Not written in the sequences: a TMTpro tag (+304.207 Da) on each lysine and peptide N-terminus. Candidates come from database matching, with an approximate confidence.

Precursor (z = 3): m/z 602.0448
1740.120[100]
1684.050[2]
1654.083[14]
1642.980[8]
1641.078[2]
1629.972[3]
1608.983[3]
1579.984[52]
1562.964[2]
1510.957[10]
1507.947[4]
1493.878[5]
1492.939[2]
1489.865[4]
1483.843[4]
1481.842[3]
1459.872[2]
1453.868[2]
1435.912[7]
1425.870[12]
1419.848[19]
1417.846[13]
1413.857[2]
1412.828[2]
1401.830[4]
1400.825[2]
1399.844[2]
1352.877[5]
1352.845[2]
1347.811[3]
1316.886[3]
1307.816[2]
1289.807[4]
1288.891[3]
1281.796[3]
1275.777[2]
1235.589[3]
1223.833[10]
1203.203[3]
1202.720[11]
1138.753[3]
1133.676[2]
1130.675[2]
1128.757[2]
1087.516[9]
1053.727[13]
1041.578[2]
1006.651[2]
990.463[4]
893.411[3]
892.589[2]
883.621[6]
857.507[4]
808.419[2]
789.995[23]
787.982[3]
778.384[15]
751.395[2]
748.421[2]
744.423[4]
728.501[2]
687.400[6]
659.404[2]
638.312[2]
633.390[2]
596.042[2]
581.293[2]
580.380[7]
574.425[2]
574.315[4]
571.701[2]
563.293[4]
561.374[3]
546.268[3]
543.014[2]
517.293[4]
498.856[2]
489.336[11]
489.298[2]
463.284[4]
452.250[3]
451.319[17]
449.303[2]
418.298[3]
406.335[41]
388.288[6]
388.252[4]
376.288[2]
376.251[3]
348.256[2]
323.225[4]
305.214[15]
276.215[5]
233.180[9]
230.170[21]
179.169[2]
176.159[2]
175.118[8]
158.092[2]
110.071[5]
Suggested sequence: M[Oxidation]EGIGLKK 0.90
Modifications: oxidation on M1 | Chemical formula: C62[13C]21H145N13[15N]6O21S | Precursor error: +0.9 ppm | Share of listed intensity explained: 16% | Cleavages seen: 7 of 7 | Neutral mass: 1803.113 Da | Order not shown by the fragments: none
Ion assignments:
451.32,y1
883.62,y2
498.86,y3++
1053.73,y4
1223.83,y6
1352.88,y7
452.25,b1
581.29,b2
638.31,b3
751.40,b4
808.42,b5
517.29,b2-CH4SO
574.32,b3-CH4SO
687.40,b4-CH4SO
744.42,b5-CH4SO
857.51,b6-CH4SO
1289.81,b7-CH4SO
596.04,parent-H2O+++
305.21,intact tag

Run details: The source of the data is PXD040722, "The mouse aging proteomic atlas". Organism: Mus musculus. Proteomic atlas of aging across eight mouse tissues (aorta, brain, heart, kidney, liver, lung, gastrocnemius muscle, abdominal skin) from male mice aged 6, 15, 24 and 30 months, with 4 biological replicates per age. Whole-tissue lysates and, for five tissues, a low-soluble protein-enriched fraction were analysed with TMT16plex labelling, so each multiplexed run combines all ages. Experimental condition: strain: C57BL/6J; genotype: wild type; mixed in run: ages 6, 15, 24 and 30 months. Proteins were subjected to digestion with trypsin. Data were collected on Orbitrap Fusion Lumos.